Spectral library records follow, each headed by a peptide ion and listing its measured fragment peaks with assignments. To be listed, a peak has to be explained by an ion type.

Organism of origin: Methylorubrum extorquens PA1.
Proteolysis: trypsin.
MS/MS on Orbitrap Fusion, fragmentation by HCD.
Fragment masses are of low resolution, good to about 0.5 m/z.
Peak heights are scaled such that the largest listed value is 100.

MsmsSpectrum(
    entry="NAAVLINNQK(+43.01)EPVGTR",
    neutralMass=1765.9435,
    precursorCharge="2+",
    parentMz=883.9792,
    ions=[(158.15,20,"a2 or y1-NH3"),(175.21,18,"y1"),(186.04,44,"b2"),(229.17,17,"a3"),(257.07,87,"b3"),(333.11,54,"y3"),(356.18,83,"b4"),(452.22,31,"b5-NH3"),(469.31,66,"b5"),(529.31,100,"y5"),(530.38,15,"y5 M+1"),(565.46,10,"b6-NH3"),(582.36,15,"b6"),(658.44,62,"y6"),(696.56,10,"b7"),(793.49,13,"b8-NH3"),(829.73,26,"y7"),(874.67,45,"precursor-H2O++"),(957.52,13,"y8"),(1168.72,28,"y10-NH3"),(1185.75,27,"y10"),(1186.71,14,"y10 M+1"),(1281.78,11,"y11-NH3"),(1298.79,23,"y11"),(1411.93,28,"y12")]
)
Certainty: highly likely

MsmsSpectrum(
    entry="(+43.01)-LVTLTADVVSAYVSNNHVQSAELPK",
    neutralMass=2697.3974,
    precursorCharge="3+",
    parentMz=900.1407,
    ions=[(129.16,23,"a1 or y1-H2O"),(136.11,15,"imm(Y)"),(157.13,73,"b1"),(244.17,50,"y2"),(256.11,41,"b2"),(339.13,100,"b3-H2O or y3-H2O"),(357.21,43,"y3 or b3"),(452.33,61,"b4-H2O"),(624.27,48,"b6-H2O"),(789.30,13,"b15++"),(793.62,13,"y14++"),(829.21,21,"y15++"),(894.21,81,"precursor-H2O+++"),(922.21,13,"y17++"),(1115.02,19,"y21++")]
)
Certainty: highly likely